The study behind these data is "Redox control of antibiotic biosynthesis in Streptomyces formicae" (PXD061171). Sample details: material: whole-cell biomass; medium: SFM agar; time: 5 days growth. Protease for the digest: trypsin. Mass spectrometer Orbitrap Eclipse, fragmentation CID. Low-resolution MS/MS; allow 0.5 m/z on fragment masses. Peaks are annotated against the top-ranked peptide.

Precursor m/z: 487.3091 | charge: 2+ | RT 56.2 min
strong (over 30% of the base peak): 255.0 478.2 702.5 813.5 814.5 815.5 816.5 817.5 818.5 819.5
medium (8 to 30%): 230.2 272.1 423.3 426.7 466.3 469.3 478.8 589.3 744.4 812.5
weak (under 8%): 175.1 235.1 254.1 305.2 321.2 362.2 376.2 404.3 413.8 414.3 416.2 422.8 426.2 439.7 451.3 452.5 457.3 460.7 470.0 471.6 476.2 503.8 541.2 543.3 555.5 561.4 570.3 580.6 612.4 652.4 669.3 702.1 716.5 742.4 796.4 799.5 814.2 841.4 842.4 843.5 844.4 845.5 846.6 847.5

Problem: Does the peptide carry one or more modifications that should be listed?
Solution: Yes, this peptide carries a TMTpro tag on the N-terminus.

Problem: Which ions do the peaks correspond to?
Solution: y1 +R at 175.1, y2 +P at 272.1, y6 at 612.4, b1 +(+304.21)-G at 362.2, b3 +GG at 476.2, b4 +L at 589.3, b5 +L at 702.5, b6 +P at 799.5, p-H2O^2 at 478.2

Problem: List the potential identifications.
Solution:
1. (+304.21)-GGGLLPR [0.98]

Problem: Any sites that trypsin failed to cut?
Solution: There are none.